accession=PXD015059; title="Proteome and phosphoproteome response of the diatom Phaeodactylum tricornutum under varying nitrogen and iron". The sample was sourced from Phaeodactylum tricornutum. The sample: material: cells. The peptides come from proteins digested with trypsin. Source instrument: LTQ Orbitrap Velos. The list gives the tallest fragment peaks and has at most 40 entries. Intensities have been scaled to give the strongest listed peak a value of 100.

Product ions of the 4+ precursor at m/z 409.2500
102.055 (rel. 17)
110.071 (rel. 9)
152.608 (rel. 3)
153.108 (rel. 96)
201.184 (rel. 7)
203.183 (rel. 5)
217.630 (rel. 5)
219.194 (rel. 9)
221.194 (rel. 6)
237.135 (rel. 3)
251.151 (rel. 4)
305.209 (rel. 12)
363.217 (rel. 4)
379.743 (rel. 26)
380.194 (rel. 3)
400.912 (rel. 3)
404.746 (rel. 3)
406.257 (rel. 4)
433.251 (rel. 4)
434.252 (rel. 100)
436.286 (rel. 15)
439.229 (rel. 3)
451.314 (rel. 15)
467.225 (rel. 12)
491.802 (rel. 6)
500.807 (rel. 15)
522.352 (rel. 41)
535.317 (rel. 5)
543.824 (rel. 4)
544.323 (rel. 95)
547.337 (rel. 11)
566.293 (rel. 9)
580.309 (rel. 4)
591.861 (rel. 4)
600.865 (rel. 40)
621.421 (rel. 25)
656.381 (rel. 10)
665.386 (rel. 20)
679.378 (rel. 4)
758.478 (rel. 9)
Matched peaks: 434.252 is b_1, 544.323 is y_7++, 522.352 is y_2, 600.865 is y_8++, 379.743 is y_4++, 621.421 is y_3, 102.055 is Imm-E, 436.286 is y_5++, 500.807 is y_6++, 451.314 is y_1, 305.209 is intact tag, 467.225 is internal-SELH, 547.337 is b_2, 110.071 is Imm-H, 758.478 is y_4, 491.802 is y_6-H2O++, 535.317 is y_7-H2O++, 251.151 is internal-LH, 363.217 is y_7+++, 406.257 is a_1, 591.861 is y_8-H2O++, 400.912 is y_8+++, 380.194 is internal-ELH, 237.135 is internal-HV, 404.746 is precursor-H2O++++
Candidates, best first:
* (itraq8)-ELSELHVAK(itraq8) (confidence 99%)
Modified residues: an iTRAQ 8-plex tag on the N-terminus and an iTRAQ 8-plex tag on K9
Intensity explained: 72%
Bond coverage: 8 of 8
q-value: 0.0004
Protein match: 60S ribosomal protein L35 (PTTT1_LOCUS55209, A0A8J9SYQ6)
Protein positions: 25-33
Species: Phaeodactylum tricornutum
Observed mass: 1632.971 Da
Stretches of unproven order: none